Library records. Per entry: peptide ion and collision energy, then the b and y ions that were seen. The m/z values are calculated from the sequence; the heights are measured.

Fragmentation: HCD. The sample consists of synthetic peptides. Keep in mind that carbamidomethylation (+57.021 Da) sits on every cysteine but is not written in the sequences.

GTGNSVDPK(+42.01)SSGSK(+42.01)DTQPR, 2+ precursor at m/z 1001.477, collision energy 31
159.076	30	b2
175.119	20	y1
272.172	190	y2
330.141	50	b4
400.230	40	y3
417.173	50	b5
501.278	220	y4
516.241	30	b6
616.305	80	y5
631.268	90	b7
637.820	10	y11^2
686.347	380	y12^2
743.860	40	y13^2
786.410	50	y6
873.442	60	y7
898.427	40	b9
930.464	180	y8
985.458	20	b10
1017.496	240	y9
1072.491	10	b11
1104.528	410	y10
1274.634	70	y11
1371.686	999	y12
1486.713	330	y13
1585.782	50	y14
1672.814	20	y15

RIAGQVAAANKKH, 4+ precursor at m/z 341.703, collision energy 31
138.094	10	y3^3
156.077	999	y1
199.629	10	b4^2
247.145	10	y7^3
263.658	100	y4^2
270.192	879	b2
284.172	140	y2
299.177	340	y5^2
334.696	619	y6^2
341.230	589	b3
370.214	749	y7^2
398.251	629	b4
412.267	80	y3
419.748	110	y8^2
526.310	629	y4
597.347	190	y5
625.378	20	b6
668.384	110	y6
739.421	60	y7

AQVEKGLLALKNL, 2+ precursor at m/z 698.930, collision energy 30
132.102	166	y1
200.103	999	b2
246.145	309	y2
299.171	285	b3
374.240	523	y3
428.214	119	b4
455.771	48	b9^2
487.324	119	y4
556.309	71	b5
558.361	95	y5
599.382	95	y11^2
613.330	119	b6
633.382	476	b12^2
671.445	71	y6
726.414	190	b7
839.499	238	b8
841.551	119	y8
910.536	476	b9
969.646	119	y9
1023.620	523	b10
1098.688	143	y10
1197.757	119	y11

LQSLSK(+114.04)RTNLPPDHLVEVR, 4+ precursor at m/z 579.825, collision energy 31
175.119	120	y1
242.150	390	b2
274.187	230	y2
329.182	60	b3
376.724	120	y6^2
403.230	50	y3
482.764	80	y8^2
502.298	240	y4
522.286	50	b13^3
531.291	839	y9^2
571.817	120	b9^2
615.382	160	y5
625.678	160	y15^3
663.373	180	y16^3
692.383	999	y17^3
735.070	120	y18^3
752.441	90	y6
773.428	50	y13^2
782.926	50	b13^2
867.468	80	y7
938.013	80	y15^2
964.521	250	y8
1061.574	160	y9

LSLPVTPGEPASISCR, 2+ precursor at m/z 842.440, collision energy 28
175.119	10	y1
201.123	70	b2
314.207	20	b3
411.260	110	b4
422.182	60	y3
510.329	30	b5
535.266	20	y4
537.256	200	y10^2
587.780	300	y11^2
611.376	60	b6
622.298	30	y5
685.840	859	y13^2
742.382	170	y14^2
790.388	290	y7
894.493	20	b9
919.430	20	y8
976.452	50	y9
1073.504	999	y10
1174.552	240	y11
1273.620	50	y12
1370.673	180	y13

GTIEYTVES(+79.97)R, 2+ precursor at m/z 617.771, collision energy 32
159.076	350	b2
175.119	390	y1
272.160	230	b3
342.117	120	y2
401.203	300	b4
471.160	70	y3
570.228	230	y4
671.276	779	y5
834.339	999	y6
963.382	539	y7
1076.466	110	y8

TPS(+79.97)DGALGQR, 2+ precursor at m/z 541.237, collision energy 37
175.119	390	y1
199.108	410	b2
303.178	70	y2
360.199	579	y3
473.283	569	y4
481.133	20	b4
490.714	260	y9^2
538.154	20	b5
544.320	340	y5
601.342	999	y6
716.369	569	y7
883.367	140	y8

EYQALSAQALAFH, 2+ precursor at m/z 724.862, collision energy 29
156.077	367	y1
293.113	102	b2
303.145	347	y2
374.182	428	y3
421.172	377	b3
487.266	204	y4
492.209	285	b4
558.303	235	y5
578.809	31	y11^2
605.293	82	b5
686.362	153	y6
692.325	31	b6
757.399	336	y7
763.362	10	b7
844.431	999	y8
957.515	479	y9
962.458	20	b9
1028.552	428	y10
1156.611	82	y11

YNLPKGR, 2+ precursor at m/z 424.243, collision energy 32
175.119	190	y1
229.148	70	y4^2
232.140	40	y2
278.114	539	b2
285.690	30	y5^2
337.187	20	b6^2
342.711	30	y6^2
360.235	70	y3
391.198	30	b3
457.288	999	y4
570.372	270	y5
684.415	210	y6

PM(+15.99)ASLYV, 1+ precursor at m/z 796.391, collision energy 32
245.095	999	b2
281.150	140	y2
316.133	749	b3
394.234	20	y3
403.165	709	b4
481.266	20	y4
516.249	300	b5
679.312	160	b6

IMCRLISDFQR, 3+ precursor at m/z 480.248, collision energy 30
175.119	70	y1
245.132	20	b2
303.178	20	y2
337.677	20	b5^2
450.246	160	y3
517.791	30	y8^2
561.264	50	b4
565.273	60	y4
597.806	659	y9^2
652.305	230	y5
663.326	999	y10^2
674.348	90	b5
765.389	30	y6
878.473	30	y7

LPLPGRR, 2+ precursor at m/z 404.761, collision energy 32
175.119	460	y1
211.144	549	b2
243.151	519	y4^2
299.693	130	y5^2
324.228	40	b3
348.219	999	y6^2
388.242	40	y3
485.294	879	y4
598.378	190	y5
634.404	40	b6
695.431	140	y6